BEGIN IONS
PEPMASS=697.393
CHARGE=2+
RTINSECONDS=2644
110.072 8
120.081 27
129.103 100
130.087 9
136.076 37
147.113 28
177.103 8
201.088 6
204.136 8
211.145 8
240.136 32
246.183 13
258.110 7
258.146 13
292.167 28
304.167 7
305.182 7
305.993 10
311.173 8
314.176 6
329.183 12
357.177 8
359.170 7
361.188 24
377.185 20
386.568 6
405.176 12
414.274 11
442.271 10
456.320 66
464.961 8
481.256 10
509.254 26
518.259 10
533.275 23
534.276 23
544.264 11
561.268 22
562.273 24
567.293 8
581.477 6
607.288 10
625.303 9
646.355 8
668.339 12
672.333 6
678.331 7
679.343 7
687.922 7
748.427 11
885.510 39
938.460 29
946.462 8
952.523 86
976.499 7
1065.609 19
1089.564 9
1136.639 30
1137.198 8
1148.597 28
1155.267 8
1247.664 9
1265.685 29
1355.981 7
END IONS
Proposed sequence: KEAIGFYEPIVK (prob. 0.99)
PTMs: none
Calculated monoisotopic mass: 1392.7653 Da
Matched intensity: 60%
Cleavages seen: 9 of 11
Measured neutral mass: 1392.771 Da
Stretches of unproven order: G5-F6, Y7-E8
Peaks accounted for: 129.10 is y1-H2O+, 952.52 is y8+, 456.32 is y4+, 136.08 is Imm-Y, 240.14 is b2-H2O+, 1136.64 is y10+, 1265.69 is y11+, 938.46 is b8+, 147.11 is y1+, 1148.60 is b10+, 120.08 is Imm-F, 509.25 is b9-H2O++, 1065.61 is y9+, 258.15 is b2+, 246.18 is y2+, 329.18 is b3+, 414.27 is a4+, 748.43 is y6+, 442.27 is b4+, 518.26 is b9++, 1247.66 is b11+, 130.09 is y1-NH3+, 211.15 is int. PI, 646.36 is b6+, 311.17 is b3-H2O+, 201.09 is int. EA

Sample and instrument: Taxonomy: Homo sapiens. The method of fragmentation was HCD.